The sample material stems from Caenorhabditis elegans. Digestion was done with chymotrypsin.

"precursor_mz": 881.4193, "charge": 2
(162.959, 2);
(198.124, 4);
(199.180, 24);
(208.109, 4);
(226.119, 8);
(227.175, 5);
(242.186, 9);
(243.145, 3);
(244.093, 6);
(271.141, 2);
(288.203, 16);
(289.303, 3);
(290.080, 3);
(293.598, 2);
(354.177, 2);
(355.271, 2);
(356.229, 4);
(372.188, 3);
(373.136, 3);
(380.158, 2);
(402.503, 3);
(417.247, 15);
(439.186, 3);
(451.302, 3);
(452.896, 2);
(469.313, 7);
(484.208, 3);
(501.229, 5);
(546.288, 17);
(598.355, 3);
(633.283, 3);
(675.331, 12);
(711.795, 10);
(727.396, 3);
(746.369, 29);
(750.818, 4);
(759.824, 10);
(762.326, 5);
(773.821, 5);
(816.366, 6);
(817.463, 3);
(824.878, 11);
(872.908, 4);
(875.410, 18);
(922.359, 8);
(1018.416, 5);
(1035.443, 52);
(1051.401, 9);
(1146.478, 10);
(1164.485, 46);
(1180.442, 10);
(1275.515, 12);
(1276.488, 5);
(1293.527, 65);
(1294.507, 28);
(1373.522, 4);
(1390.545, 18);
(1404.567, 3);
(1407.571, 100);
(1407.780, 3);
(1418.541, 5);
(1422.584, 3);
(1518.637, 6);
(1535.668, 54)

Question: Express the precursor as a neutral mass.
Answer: In daltons, 1760.824, from (m/z − 1.00728) × 2.

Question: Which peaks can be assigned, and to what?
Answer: y2 (288.203), y3 (417.247), y4 (546.288), y5 (675.331), y6 (746.369), y7 (875.410), y8 (1035.443), y9 (1164.485), y10 (1293.527), y11 (1407.571), y12 (1535.668), y13^2 (824.878), b2 (227.175), b3 (355.271), b4 (469.313), b5 (598.355), b6 (727.396), y8-NH3 (1018.416), y9-H2O (1146.478), y10-H2O (1275.515), y11-NH3 (1390.545), y12-NH3 (1518.637), y12-NH3^2 (759.824), y13-NH3^2 (816.366), b4-H2O (451.302), a2 (199.180), parent-NH3^2 (872.908), int LK (242.186), int KN (243.145), int NE (244.093), int EC[Carbamidomethyl] (290.080), int KNE-H2O (354.177), int LKN (356.229), int KNE (372.188), int NEE (373.136), int KNEE (501.229)

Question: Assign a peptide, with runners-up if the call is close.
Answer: LLKNEEC[Carbamidomethyl]EAEEERL - 99%